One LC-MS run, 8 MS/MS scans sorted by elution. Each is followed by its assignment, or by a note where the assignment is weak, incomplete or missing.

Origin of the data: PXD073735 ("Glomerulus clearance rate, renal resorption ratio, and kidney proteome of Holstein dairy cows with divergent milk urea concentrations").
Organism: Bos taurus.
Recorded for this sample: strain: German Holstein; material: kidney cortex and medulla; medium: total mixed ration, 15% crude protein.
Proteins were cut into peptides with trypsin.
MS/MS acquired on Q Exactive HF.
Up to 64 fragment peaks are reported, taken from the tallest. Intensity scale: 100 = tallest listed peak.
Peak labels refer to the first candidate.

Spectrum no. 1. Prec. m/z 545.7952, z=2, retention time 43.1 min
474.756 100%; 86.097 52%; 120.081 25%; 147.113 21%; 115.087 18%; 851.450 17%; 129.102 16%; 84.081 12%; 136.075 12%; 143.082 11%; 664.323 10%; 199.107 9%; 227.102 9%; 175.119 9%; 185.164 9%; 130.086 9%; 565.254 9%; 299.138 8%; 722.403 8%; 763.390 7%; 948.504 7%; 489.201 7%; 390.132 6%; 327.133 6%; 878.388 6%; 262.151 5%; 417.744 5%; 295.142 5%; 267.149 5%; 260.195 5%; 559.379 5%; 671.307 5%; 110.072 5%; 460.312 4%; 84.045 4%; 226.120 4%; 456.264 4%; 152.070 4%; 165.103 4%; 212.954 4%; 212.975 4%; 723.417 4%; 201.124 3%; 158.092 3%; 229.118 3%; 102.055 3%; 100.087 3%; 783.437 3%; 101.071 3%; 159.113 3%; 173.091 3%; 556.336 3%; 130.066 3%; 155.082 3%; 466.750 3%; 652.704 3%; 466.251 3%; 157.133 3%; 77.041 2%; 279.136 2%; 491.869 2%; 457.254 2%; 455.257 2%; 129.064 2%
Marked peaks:
| m/z | ion |
|---|---|
| 84.045 | immonium E-H2O |
| 84.081 | immonium K-NH3 |
| 86.097 | immonium L/I |
| 102.055 | immonium E |
| 115.087 | a2 |
| 129.102 | y1-H2O |
| 130.086 | y1-NH3 |
| 143.082 | b2 |
| 147.113 | y1 |
| 199.107 | int(PE-CO) |
| 201.124 | int(SL) |
| 227.102 | int(PE) |
| 260.195 | y2 |
| 390.132 | int(PEM(+31.99)) |
| 460.312 | y4 |
| 474.756 | y8²⁺ |
| 489.201 | int(PEM(+31.99)V) |
| 559.379 | y5 |
| 722.403 | y6 |
| 851.450 | y7 |
| 948.504 | y8 |
Interpretation: AAPEM(+31.99)VSLLK
Match confidence: strong
PTMs: dioxidation on M5; Formula: C47H83N11O16S; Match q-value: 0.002; Order not shown by the fragments: S7-L8

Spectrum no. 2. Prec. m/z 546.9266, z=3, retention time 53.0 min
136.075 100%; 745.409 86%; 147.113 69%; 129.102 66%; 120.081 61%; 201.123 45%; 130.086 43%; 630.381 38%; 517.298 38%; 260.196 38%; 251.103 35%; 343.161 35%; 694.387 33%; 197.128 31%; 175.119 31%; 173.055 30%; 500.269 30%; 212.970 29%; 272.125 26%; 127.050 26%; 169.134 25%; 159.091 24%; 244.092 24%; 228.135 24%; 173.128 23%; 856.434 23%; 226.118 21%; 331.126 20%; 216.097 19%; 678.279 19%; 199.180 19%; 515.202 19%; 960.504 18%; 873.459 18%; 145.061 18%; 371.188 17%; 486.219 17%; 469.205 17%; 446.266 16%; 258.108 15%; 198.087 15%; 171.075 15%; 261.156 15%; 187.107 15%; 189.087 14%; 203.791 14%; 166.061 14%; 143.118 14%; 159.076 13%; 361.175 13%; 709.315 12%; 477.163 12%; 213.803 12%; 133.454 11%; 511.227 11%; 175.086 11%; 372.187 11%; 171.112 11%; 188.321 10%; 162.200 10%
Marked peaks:
| m/z | ion |
|---|---|
| 129.102 | y1-H2O |
| 130.086 | y1-NH3 |
| 136.075 | immonium Y |
| 145.061 | a2 |
| 147.113 | y1 |
| 173.055 | b2 |
| 260.196 | y2 |
| 272.125 | b3 |
| 331.126 | int(SQD) |
| 343.161 | int(DVQ) |
| 486.219 | int(DLQE) |
| 500.269 | y4-NH3 |
| 515.202 | b5 |
| 517.298 | y4 |
| 630.381 | y5 |
| 678.279 | b6 |
| 745.409 | y6 |
| 856.434 | y7-NH3 |
| 873.459 | y7 |
| 960.504 | y8 |
Interpretation: GDVQDYSQDLQEIK via the M+1 peak
Match confidence: very strong
PTMs: none; Formula: C69H108N18O28; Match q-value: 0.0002; Order not shown by the fragments: G1-D2, Q4-D5, Q11-E12

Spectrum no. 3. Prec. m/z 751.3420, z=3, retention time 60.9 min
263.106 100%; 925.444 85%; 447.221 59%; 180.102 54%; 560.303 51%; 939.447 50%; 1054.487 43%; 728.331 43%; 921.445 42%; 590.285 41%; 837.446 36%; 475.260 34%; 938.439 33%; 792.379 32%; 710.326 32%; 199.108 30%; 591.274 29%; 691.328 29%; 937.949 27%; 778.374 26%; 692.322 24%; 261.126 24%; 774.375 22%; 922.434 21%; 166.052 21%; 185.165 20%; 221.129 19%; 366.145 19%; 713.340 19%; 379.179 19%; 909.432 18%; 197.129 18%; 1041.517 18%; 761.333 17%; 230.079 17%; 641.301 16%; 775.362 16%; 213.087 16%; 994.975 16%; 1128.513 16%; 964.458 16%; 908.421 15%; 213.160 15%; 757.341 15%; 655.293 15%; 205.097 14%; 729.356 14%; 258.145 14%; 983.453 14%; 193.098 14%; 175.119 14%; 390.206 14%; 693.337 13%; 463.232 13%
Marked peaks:
| m/z | ion |
|---|---|
| 258.145 | y2-H2O |
| 390.206 | y3 |
| 447.221 | y4 |
| 463.232 | y7²⁺ |
| 560.303 | y5 |
| 591.274 | b12-NH3²⁺ |
| 641.301 | b6 |
| 655.293 | b13-H2O²⁺ |
| 710.326 | b7-H2O |
| 728.331 | b7 |
| 761.333 | y6-NH3 |
| 778.374 | y6 |
| 908.421 | b9-H2O |
| 922.434 | y16-H2O²⁺ |
| 925.444 | y7 |
| 983.453 | b10 |
| 1054.487 | y8 |
Interpretation: EGFGHLSPTGNTEFW(+31.99)LGNEK
Match confidence: weak

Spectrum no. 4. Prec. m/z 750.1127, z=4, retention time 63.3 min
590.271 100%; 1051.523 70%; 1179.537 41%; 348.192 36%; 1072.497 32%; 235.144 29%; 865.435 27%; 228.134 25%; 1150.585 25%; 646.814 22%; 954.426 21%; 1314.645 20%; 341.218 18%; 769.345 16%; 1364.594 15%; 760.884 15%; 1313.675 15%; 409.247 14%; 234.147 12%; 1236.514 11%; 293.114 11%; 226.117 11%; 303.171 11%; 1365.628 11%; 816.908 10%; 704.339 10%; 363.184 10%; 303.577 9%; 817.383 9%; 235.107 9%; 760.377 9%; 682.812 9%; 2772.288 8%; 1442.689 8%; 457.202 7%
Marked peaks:
| m/z | ion |
|---|---|
| 226.117 | int(PQ) |
| 228.134 | int(LN) |
| 234.147 | y2 |
| 235.107 | int(AY) |
| 293.114 | int(YE) |
| 341.218 | int(LLN) |
| 363.184 | y3 |
| 590.271 | y11²⁺ |
| 646.814 | y12²⁺ |
| 704.339 | y19³⁺ |
| 760.377 | y14²⁺ |
| 760.884 | y14²⁺+i |
| 769.345 | y7 |
| 954.426 | y9 |
| 1072.497 | b10 |
| 1179.537 | y11 |
| 1364.594 | b12 |
Interpretation: KPPTM(+15.99)SIDDAYELLNLPQGQGPHDESK via the M+1 peak
Match confidence: strong
PTMs: oxidation on M5; Formula: C129H202N34O46S; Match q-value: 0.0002; Order not shown by the fragments: K1-D8, D9-A10, Y11-E12, L14-N15, P17-Q18, G19-Q20, G21-D24, S26-K27

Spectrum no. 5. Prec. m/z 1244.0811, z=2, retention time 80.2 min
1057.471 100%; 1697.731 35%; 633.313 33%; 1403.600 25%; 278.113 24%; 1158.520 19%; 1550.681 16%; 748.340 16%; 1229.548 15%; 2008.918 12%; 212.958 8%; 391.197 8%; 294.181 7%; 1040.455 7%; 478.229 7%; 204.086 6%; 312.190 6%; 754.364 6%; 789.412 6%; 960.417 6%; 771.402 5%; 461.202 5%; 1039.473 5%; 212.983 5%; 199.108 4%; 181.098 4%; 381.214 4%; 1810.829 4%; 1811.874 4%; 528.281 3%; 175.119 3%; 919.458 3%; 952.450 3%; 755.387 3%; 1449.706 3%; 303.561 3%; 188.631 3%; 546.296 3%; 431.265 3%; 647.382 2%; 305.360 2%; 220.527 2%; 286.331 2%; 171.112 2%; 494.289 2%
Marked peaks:
| m/z | ion |
|---|---|
| 171.112 | int(PT-CO) |
| 175.119 | y1 |
| 181.098 | int(PT-H2O) |
| 199.108 | int(PT) |
| 278.113 | b2 |
| 294.181 | int(PTI-H2O) |
| 312.190 | int(PTI) |
| 391.197 | b3 |
| 461.202 | b4-NH3 |
| 478.229 | b4 |
| 633.313 | y5 |
| 748.340 | y6 |
| 771.402 | b7-H2O |
| 789.412 | b7 |
| 919.458 | b8-NH3 |
| 960.417 | y8 |
| 1057.471 | y9 |
| 1158.520 | y10 |
| 1229.548 | y11 |
| 1403.600 | y12 |
| 1550.681 | y13 |
| 1697.731 | y14 |
| 1810.829 | y15 |
| 2008.918 | y17 |
Interpretation: YNLSPTIFFC(+71.04)ATPPDDGNLC(+71.04)R via the M+1 peak
Match confidence: very strong
PTMs: propionamide on C10 and propionamide on C20; Formula: C110H164N28O34S2; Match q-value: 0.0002; Order not shown by the fragments: Y1-N2, P5-T6, P14-D15, G17-C20

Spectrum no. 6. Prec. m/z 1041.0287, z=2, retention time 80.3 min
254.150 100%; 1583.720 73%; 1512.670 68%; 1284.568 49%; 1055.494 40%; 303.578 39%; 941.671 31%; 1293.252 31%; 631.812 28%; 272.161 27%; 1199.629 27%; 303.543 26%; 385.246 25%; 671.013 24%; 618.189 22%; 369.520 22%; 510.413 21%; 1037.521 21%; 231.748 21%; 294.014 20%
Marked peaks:
| m/z | ion |
|---|---|
| 254.150 | b3-H2O |
| 272.161 | b3 |
| 385.246 | b4 |
| 1055.494 | y9 |
| 1284.568 | y11 |
| 1512.670 | y13 |
| 1583.720 | y14 |
Interpretation: ATVLLADINDFSTVN(-17.03)DVYK
Match confidence: very weak

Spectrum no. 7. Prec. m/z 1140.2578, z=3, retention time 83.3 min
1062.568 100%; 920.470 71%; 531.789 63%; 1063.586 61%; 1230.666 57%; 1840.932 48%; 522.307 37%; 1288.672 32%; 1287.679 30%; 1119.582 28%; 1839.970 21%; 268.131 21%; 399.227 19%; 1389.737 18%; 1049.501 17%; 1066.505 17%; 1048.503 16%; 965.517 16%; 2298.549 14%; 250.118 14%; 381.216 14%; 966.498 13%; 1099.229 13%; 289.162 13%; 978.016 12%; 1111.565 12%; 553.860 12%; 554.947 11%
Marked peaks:
| m/z | ion |
|---|---|
| 289.162 | y3 |
| 531.789 | y10²⁺ |
| 920.470 | y19²⁺ |
| 965.517 | y9 |
| 1048.503 | b10-H2O |
| 1049.501 | b10-NH3 |
| 1062.568 | y10 |
| 1066.505 | b10 |
| 1119.582 | y23²⁺ |
| 1230.666 | y12 |
| 1287.679 | y13 |
| 1288.672 | y13+i |
Interpretation: TLNYDAFGLALPSTLPAGPETGPAPPYGLFVGGR via the M+2 peak
Match confidence: weak

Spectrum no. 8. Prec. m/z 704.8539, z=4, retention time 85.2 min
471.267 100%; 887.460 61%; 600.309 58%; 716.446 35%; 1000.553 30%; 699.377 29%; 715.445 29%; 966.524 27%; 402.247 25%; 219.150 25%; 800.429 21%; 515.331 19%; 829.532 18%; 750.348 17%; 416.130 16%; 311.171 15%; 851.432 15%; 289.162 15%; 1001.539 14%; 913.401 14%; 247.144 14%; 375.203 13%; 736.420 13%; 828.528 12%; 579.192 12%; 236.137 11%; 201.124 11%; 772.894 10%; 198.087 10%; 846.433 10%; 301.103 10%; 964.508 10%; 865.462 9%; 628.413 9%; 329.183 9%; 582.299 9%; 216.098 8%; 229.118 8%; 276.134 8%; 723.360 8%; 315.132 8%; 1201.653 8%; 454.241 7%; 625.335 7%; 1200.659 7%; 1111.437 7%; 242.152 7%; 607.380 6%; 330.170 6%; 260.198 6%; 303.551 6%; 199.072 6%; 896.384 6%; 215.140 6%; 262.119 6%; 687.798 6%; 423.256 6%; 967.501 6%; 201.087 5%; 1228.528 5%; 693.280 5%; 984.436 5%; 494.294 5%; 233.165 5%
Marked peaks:
| m/z | ion |
|---|---|
| 198.087 | int(QS-H2O) |
| 201.087 | int(AE) |
| 201.124 | int(SI) |
| 216.098 | int(QS) |
| 219.150 | a2 |
| 229.118 | int(VE) |
| 236.137 | y4²⁺ |
| 242.152 | int(IQ) |
| 247.144 | b2 |
| 262.119 | int(NF) |
| 276.134 | int(FQ) |
| 311.171 | int(IQS-H2O) |
| 315.132 | int(AEN) |
| 329.183 | int(IQS) |
| 375.203 | b3 |
| 454.241 | y4-NH3 |
| 471.267 | y4 |
| 582.299 | y5-H2O |
| 600.309 | y5 |
| 699.377 | y6 |
| 750.348 | b7 |
| 800.429 | y7 |
| 887.460 | y8 |
| 896.384 | b8-NH3 |
| 913.401 | b8 |
| 984.436 | b9 |
| 1000.553 | y9 |
| 1200.659 | y11 |
| 1201.653 | y11+i |
Interpretation: VFQSSSNYAENFIQSIISTVEPAQR via the M+1 peak
Match confidence: very strong
PTMs: none; Formula: C124H191N33O42; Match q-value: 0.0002; Order not shown by the fragments: V1-F2, S4-N7, E10-Q14, S15-I16, P22-R25